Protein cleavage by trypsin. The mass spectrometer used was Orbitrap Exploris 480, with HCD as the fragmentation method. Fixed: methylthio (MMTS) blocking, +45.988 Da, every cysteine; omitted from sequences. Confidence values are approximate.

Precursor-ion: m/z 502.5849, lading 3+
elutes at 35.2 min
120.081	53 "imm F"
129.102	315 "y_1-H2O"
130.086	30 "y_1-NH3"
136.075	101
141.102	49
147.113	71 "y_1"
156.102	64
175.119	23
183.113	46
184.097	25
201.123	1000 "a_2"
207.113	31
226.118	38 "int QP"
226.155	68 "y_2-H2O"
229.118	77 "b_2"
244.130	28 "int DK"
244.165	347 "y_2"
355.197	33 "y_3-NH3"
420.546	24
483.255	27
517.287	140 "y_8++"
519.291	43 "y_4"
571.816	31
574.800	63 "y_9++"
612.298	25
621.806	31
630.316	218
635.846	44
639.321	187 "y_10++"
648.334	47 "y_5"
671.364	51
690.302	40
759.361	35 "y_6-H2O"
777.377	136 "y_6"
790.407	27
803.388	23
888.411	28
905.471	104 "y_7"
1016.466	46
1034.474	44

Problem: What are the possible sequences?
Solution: DIEDKKEEFQPK 0.99